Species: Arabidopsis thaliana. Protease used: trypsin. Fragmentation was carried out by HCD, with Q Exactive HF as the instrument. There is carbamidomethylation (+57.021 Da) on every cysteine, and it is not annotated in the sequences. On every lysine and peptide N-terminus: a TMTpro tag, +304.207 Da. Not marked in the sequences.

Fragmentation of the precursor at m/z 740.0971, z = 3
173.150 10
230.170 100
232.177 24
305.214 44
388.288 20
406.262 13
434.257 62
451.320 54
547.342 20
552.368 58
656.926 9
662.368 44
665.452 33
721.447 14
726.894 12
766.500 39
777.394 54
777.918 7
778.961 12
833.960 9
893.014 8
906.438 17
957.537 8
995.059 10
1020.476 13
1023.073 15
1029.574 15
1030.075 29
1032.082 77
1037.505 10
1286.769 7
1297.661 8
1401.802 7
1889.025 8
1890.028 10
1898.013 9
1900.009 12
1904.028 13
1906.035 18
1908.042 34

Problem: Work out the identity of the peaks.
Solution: 451.32 y_1; 552.37 y_2; 665.45 y_3; 766.50 y_4; 656.93 y_6²⁺; 721.45 y_7²⁺; 778.96 y_8²⁺; 893.01 y_10²⁺; 434.26 b_1; 547.34 b_2; 662.37 b_3; 777.39 b_4; 906.44 b_5; 1020.48 b_6; 726.89 b_7²⁺; 833.96 b_9²⁺; 406.26 a_1; 305.21 whole tag

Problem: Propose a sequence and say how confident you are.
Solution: EIDDENKTLTK
Confidence: very high

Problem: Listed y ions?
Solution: y1, y2, y3, y4, y6, y7, y8 and y10.

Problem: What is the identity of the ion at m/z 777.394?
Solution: The annotation at m/z 777.394 is b_4, which stands for the first 4 residues (EIDD), charge 1+.

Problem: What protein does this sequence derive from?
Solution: AT4G23670 protein (At4g23670, Q9SUR0), residues 74 to 84 (shared; other genes: 1).